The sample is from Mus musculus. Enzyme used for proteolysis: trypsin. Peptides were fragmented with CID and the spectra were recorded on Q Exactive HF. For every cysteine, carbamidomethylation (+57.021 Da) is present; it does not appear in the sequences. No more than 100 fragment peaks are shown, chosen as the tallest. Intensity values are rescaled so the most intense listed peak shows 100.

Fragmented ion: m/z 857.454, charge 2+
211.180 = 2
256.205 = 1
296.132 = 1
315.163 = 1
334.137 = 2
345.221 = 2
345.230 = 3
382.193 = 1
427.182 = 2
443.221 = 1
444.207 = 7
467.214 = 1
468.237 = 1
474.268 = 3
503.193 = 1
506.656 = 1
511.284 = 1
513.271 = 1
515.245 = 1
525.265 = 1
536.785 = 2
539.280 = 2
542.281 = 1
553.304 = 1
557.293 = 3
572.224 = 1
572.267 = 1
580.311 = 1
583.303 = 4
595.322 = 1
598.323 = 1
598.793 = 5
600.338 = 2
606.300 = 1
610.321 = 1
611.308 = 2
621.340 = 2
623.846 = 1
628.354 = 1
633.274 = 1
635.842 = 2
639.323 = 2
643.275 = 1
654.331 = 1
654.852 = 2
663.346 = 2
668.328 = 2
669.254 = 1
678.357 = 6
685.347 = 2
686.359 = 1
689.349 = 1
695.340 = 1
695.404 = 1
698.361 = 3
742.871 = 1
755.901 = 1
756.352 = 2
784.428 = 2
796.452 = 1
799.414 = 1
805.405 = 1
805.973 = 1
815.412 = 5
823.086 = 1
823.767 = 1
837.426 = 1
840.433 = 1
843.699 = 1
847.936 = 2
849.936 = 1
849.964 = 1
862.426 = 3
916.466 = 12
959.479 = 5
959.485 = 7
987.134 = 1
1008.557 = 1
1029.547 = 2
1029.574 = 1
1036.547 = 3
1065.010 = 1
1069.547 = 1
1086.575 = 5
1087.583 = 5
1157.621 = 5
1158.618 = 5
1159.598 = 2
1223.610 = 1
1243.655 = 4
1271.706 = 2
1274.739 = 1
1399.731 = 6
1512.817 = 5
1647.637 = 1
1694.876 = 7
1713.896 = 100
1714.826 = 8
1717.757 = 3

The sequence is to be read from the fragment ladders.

The neutral mass calculated from the precursor m/z 857.454 and charge 2+ is 1712.893 Da.

Here is the y series, read from the C-terminus and starting from water plus a proton (19.018):
y? 345.221: +326.203 = an unread stretch
y? 474.268: +129.047 = E
y? 621.340: +147.072 = F
y? 678.357: +57.017 = G
y? 815.412: +137.055 = H
y? 916.466: +101.054 = T
y? 1029.547: +113.081 = L/I
y? 1086.575: +57.028 = G
y? 1157.621: +71.046 = A
y? 1399.731: +242.110 = a gap (could be E + L/I, or N + Q, in either order)
y? 1512.817: +113.086 = L/I
Intact peptide (MH+) less the final y ion: 201.08 = a gap (could be N + S, in either order)

b-ion series, N-terminus onward, starting at 1.007 (a proton):
b? 315.163: +314.156 = a gap (could be K + W, or Q + W, in either order)
b? 444.207: +129.044 = E
b? 557.293: +113.086 = L/I
b? 685.347: +128.054 = a gap (could be Q, or A + G, in either order)
b? 1036.547: +351.200 = an unread stretch

That gives {201.08}LELAGLTHGFE{326.203}; these steps do not settle the rest. Read L as L or I.

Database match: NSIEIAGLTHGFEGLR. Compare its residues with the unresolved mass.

201.08: NS, 201.075 by calculation
326.203: GLR, 326.207 by calculation
Whole peptide: calculated 1712.885 Da, measured 1712.893.

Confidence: 0.99
Fragment assignments: 315.16 [b3], 334.14 [int. GFE], 345.22 [y3], 427.18 [b4-NH3], 444.21 [b4], 474.27 [y4], 539.28 [b5-H2O], 557.29 [b5], 610.32 [b6-H2O], 611.31 [b6-NH3], 621.34 [y5], 635.84 [y12++], 668.33 [b7-NH3], 678.36 [y6], 685.35 [b7], 815.41 [y7], 916.47 [y8], 1029.55 [y9], 1036.55 [b10], 1069.55 [y10-NH3], 1086.58 [y10], 1087.58 [y10 isotope], 1157.62 [y11], 1158.62 [y11 isotope], 1223.61 [b12-NH3], 1399.73 [y13], 1512.82 [y14], 1713.90 [p]